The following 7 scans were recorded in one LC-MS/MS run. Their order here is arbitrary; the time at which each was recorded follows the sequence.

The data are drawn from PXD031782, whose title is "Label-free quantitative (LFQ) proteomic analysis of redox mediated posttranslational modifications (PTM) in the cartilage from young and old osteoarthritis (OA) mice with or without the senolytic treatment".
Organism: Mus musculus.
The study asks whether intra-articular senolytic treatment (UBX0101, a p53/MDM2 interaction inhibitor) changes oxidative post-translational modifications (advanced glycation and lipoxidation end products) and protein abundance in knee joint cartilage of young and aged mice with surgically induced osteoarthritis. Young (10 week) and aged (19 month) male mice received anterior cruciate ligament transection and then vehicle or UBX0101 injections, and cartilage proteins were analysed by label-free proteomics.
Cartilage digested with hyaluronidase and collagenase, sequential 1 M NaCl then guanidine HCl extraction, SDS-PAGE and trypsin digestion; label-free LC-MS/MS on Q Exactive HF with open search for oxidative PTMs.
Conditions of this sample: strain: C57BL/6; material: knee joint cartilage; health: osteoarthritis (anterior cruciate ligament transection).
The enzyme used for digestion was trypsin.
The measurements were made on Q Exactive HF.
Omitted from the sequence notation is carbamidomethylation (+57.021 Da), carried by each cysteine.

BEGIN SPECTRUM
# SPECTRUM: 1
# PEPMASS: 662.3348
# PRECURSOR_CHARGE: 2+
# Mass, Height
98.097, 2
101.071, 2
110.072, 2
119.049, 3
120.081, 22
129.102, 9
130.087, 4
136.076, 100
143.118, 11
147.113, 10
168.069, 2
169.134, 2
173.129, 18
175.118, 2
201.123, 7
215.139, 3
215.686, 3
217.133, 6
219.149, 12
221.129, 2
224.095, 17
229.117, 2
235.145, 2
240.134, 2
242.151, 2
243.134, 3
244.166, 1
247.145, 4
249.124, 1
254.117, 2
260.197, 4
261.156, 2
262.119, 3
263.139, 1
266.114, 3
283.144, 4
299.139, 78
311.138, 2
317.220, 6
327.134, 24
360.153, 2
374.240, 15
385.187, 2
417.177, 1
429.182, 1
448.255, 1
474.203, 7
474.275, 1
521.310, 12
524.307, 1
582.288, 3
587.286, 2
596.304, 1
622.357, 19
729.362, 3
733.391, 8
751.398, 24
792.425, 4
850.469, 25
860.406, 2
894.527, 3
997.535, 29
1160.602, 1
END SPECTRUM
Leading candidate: YYFVETFGGLK - secure
Ions assigned: [(120.081, "immonium F"), (129.102, "y1-H2O"), (130.087, "y1-NH3"), (136.076, "immonium Y"), (147.113, "y1"), (201.123, "int(VE-CO)"), (219.149, "int(FV-CO)"), (221.129, "int(TF-CO)"), (229.117, "int(VE)"), (247.145, "int(FV)"), (249.124, "int(TF)"), (260.197, "y2"), (261.156, "y5 2+"), (262.119, "int(FGG)"), (283.144, "int(YF-CO)"), (299.139, "a2"), (311.138, "int(YF)"), (317.220, "y3"), (327.134, "b2"), (374.240, "y4"), (474.203, "b3"), (521.310, "y5"), (622.357, "y6"), (733.391, "y7-H2O"), (751.398, "y7"), (850.469, "y8"), (997.535, "y9"), (1160.602, "y10")]
RT: 46.1 min

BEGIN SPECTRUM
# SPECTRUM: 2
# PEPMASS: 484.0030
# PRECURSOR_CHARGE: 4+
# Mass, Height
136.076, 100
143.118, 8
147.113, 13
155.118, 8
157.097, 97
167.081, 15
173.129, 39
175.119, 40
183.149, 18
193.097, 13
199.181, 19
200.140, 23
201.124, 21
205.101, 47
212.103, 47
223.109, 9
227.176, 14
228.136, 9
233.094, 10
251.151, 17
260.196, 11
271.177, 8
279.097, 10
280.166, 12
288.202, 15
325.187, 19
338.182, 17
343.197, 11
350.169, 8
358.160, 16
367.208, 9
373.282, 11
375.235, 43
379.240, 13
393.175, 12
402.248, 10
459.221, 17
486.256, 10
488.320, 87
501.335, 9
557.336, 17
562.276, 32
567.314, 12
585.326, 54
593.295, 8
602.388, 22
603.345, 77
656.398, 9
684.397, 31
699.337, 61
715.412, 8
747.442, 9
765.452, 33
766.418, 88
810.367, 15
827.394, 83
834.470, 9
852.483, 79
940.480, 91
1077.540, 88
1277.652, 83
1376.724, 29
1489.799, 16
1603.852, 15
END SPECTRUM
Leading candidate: TMPNLVSLHLQHCNIR - secure
Ions assigned: [(175.119, "y1"), (205.101, "a2"), (233.094, "b2"), (271.177, "y2-NH3"), (288.202, "y2"), (325.187, "int(PNL)"), (338.182, "int(SLH)"), (350.169, "y5 2+"), (402.248, "y3"), (562.276, "y4"), (699.337, "y5"), (810.367, "y6-NH3"), (827.394, "y6"), (940.480, "y7"), (1077.540, "y8"), (1277.652, "y10"), (1376.724, "y11"), (1489.799, "y12"), (1603.852, "y13")]
Further peaks fit a co-eluting peptide: LSYTQLLK (2+, m/z 483.29): y1 147.113, b2 201.124, y2 260.196, y3 373.282, b5 593.295, y5 602.388, y6 765.452, y7 852.483
RT: 36.3 min

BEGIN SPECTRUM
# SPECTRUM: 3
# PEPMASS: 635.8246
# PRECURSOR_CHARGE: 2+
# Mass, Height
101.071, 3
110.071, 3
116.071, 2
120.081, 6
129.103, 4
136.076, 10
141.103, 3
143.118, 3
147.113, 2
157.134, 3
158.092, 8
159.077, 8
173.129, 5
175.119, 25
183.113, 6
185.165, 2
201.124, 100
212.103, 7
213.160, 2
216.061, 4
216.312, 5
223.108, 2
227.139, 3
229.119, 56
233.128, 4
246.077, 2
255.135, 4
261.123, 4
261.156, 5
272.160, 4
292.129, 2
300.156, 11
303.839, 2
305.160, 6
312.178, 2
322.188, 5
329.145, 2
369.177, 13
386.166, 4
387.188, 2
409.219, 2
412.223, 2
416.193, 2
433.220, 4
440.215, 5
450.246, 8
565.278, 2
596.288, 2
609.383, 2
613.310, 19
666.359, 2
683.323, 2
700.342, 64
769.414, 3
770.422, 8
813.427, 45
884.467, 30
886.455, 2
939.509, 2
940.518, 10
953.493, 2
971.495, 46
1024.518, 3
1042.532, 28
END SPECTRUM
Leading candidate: DLASALSYQFR - secure
Ions assigned: [(101.071, "immonium Q"), (120.081, "immonium F"), (136.076, "immonium Y"), (158.092, "y1-NH3"), (159.077, "int(AS)"), (175.119, "y1"), (201.124, "a2"), (229.119, "b2"), (272.160, "a3"), (292.129, "int(YQ)"), (300.156, "b3"), (305.160, "y2-NH3"), (322.188, "y2"), (369.177, "b4-H2O"), (387.188, "b4"), (433.220, "y3-NH3"), (440.215, "b5-H2O"), (450.246, "y3"), (596.288, "y4-NH3"), (613.310, "y4"), (700.342, "y5"), (813.427, "y6"), (884.467, "y7"), (953.493, "y8-H2O"), (971.495, "y8"), (1024.518, "y9-H2O"), (1042.532, "y9")]
RT: 45.0 min

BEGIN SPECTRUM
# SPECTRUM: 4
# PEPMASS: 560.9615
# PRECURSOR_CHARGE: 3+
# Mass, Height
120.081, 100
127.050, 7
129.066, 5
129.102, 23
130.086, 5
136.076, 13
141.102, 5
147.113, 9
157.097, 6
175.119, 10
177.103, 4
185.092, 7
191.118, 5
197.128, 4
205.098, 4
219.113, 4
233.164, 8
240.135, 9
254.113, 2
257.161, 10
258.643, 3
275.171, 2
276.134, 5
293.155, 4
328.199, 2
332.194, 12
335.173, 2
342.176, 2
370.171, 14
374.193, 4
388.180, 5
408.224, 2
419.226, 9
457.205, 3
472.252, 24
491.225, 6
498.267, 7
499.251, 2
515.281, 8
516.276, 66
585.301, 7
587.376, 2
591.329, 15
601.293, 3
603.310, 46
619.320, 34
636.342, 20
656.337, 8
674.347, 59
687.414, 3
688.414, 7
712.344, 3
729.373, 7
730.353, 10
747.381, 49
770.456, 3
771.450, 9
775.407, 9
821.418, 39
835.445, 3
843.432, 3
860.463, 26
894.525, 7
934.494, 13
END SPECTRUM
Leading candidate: KQASGFQLFASPSGQK - secure
Ions assigned: [(120.081, "b2-H2O 2+"), (129.102, "y1-H2O"), (130.086, "y1-NH3"), (147.113, "y1"), (157.097, "int(SP-CO)"), (177.103, "int(GF-CO)"), (185.092, "int(SP)"), (191.118, "int(FA-CO)"), (205.098, "int(GF)"), (219.113, "int(FA)"), (240.135, "b2-NH3"), (257.161, "b2"), (258.643, "y5 2+"), (275.171, "y2"), (276.134, "int(FQ)"), (293.155, "y6-H2O 2+"), (328.199, "b3"), (332.194, "y3"), (370.171, "int(PSGQ)"), (374.193, "b7 2+"), (419.226, "y4"), (472.252, "b5"), (498.267, "y5-H2O"), (499.251, "y5-NH3"), (516.276, "y5"), (585.301, "y6-H2O"), (591.329, "a6"), (603.310, "y6"), (619.320, "b6"), (656.337, "y7-H2O"), (674.347, "y7"), (729.373, "b7-H2O"), (730.353, "b7-NH3"), (747.381, "b7"), (821.418, "y8"), (843.432, "b8-NH3"), (860.463, "b8"), (934.494, "y9")]
RT: 33.3 min

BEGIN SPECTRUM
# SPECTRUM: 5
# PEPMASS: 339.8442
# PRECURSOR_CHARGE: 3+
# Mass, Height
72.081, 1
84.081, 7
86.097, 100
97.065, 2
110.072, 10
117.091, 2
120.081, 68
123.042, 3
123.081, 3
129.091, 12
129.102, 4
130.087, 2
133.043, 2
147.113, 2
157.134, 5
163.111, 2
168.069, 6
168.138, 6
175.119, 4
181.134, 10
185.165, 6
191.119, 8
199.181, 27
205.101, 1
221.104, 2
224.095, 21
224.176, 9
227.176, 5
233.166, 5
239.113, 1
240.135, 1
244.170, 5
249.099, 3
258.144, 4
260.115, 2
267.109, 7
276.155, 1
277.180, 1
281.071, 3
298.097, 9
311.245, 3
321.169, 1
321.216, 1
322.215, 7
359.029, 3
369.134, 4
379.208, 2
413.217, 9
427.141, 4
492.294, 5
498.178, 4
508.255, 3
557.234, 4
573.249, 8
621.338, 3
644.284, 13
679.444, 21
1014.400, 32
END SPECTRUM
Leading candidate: LIFACHEK - secure
Ions assigned: [(84.081, "immonium K-NH3"), (86.097, "immonium L/I"), (110.072, "immonium H"), (120.081, "immonium F"), (129.102, "y1-H2O"), (130.087, "y1-NH3"), (133.043, "immonium C(cam)"), (147.113, "y1"), (199.181, "a2"), (227.176, "b2"), (239.113, "int(HE-CO)"), (249.099, "int(HE-H2O)"), (258.144, "y2-H2O"), (267.109, "int(HE)"), (276.155, "y2"), (298.097, "int(CH)"), (369.134, "int(ACH)"), (413.217, "y3"), (427.141, "int(CHE)"), (498.178, "int(ACHE)"), (573.249, "y4"), (644.284, "y5")]
RT: 48.4 min

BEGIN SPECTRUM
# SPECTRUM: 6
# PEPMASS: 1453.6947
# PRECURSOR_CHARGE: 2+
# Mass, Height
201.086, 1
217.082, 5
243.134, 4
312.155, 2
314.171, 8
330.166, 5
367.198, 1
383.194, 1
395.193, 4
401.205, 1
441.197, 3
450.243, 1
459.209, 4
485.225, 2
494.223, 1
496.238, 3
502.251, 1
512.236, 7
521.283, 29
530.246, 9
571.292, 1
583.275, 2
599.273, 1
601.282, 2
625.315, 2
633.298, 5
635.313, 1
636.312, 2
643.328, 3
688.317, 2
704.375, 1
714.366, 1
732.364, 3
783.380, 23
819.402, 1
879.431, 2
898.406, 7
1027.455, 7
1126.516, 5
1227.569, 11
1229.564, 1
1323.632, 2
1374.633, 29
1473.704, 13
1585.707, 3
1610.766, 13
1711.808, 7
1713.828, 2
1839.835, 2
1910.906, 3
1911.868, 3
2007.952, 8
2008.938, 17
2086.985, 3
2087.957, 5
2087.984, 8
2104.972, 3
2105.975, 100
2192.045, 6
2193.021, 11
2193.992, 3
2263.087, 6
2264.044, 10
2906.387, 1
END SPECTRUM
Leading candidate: SELEAIASPPAETHVFTVEDFDAFQR - secure
Ions assigned: [(201.086, "int(EA)"), (217.082, "b2"), (243.134, "int(EL)"), (312.155, "b3-H2O"), (314.171, "int(LEA)"), (330.166, "b3"), (395.193, "int(PPAE)"), (441.197, "b4-H2O"), (450.243, "y3"), (459.209, "b4"), (496.238, "int(PPAET)"), (502.251, "a5"), (512.236, "b5-H2O"), (521.283, "y4"), (530.246, "b5"), (625.315, "b6-H2O"), (633.298, "int(PPAETH)"), (635.313, "int(PAETHV)"), (636.312, "y5"), (643.328, "b6"), (714.366, "b7"), (783.380, "y6"), (898.406, "y7"), (1027.455, "y8"), (1126.516, "y9"), (1227.569, "y10"), (1374.633, "y11"), (1473.704, "y12"), (1610.766, "y13"), (1711.808, "y14"), (2008.938, "y17"), (2087.984, "y18-H2O"), (2105.975, "y18"), (2193.021, "y19"), (2264.044, "y20"), (2906.387, "precursor")]
RT: 51.0 min

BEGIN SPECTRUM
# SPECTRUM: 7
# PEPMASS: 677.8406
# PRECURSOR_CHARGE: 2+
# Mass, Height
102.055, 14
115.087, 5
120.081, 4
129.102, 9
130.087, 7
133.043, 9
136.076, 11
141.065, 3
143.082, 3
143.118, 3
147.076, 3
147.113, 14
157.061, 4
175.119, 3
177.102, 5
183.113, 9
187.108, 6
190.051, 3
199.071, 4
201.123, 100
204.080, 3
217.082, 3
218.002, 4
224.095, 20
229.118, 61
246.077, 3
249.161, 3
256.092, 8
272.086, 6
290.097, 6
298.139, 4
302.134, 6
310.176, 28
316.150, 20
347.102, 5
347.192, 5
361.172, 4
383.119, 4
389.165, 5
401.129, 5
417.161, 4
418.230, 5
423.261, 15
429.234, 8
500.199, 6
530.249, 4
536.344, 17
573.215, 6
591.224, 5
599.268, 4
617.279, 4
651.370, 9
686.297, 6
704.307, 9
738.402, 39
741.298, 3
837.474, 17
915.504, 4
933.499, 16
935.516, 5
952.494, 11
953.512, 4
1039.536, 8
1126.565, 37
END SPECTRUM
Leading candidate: VESSDVSDLLYK - secure
Ions assigned: [(102.055, "immonium E"), (129.102, "y1-H2O"), (130.087, "y1-NH3"), (136.076, "immonium Y"), (147.113, "y1"), (187.108, "int(VS)"), (199.071, "int(ES-H2O)"), (201.123, "a2"), (217.082, "int(ES)"), (229.118, "b2"), (272.086, "int(SSD-H2O)"), (290.097, "int(SSD)"), (298.139, "b3-H2O"), (302.134, "int(SDV)"), (310.176, "y2"), (316.150, "b3"), (389.165, "int(SSDV)"), (417.161, "int(DVSD)"), (423.261, "y3"), (429.234, "int(SDLL)"), (500.199, "b5-H2O"), (536.344, "y4"), (599.268, "b6-H2O"), (617.279, "b6"), (651.370, "y5"), (686.297, "b7-H2O"), (704.307, "b7"), (738.402, "y6"), (837.474, "y7"), (952.494, "y8"), (1039.536, "y9"), (1126.565, "y10")]
RT: 35.0 min